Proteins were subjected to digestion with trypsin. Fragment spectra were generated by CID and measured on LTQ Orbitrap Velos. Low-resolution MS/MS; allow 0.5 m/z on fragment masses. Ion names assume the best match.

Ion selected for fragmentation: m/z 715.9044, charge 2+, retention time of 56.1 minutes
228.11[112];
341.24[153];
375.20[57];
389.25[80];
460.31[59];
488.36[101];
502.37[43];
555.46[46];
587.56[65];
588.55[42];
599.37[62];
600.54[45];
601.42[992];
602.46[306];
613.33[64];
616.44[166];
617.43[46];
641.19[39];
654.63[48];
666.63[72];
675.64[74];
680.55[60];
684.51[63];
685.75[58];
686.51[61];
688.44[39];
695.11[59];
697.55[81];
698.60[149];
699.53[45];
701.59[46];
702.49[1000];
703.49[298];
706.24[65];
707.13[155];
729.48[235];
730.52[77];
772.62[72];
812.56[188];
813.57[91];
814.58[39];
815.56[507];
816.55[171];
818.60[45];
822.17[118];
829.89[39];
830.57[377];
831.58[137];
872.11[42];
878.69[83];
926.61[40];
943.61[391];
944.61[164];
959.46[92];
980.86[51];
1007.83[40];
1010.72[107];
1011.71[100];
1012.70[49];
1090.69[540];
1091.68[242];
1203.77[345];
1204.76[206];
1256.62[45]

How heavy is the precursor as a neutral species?
The m/z less the proton mass (1.00728), all multiplied by 2, is 1429.794 Da.

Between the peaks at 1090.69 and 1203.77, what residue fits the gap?
The gap amounts to 113.08; the matching residue is leucine or isoleucine (L/I) at residue mass 113.08.

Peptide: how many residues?
12 residues in total.

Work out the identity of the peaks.
m/z 228.11: b2
m/z 341.24: b3
m/z 375.20: y3
m/z 460.31: a4
m/z 488.36: b4
m/z 599.37: b5-NH3
m/z 601.42: y5
m/z 602.46: y5 13C
m/z 616.44: b5
m/z 617.43: b5 13C
m/z 666.63: y11²⁺
m/z 684.51: y6-H2O
m/z 701.59: a6
m/z 702.49: y6
m/z 703.49: y6 13C
m/z 707.13: precursor-H2O²⁺
m/z 729.48: b6
m/z 730.52: b6 13C
m/z 812.56: b7-H2O
m/z 815.56: y7
m/z 816.55: y7 13C
m/z 830.57: b7
m/z 831.58: b7 13C
m/z 926.61: y8-NH3
m/z 943.61: y8
m/z 944.61: y8 13C
m/z 1090.69: y9
m/z 1091.68: y9 13C
m/z 1203.77: y10
m/z 1204.76: y10 13C

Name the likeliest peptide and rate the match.
VQIFQITPESIR (0.99)

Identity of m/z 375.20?
Ion: y3. m/z: 375.20. Corresponds to the last 3 residues (SIR), charge 1+.

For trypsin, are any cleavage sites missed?
It has none.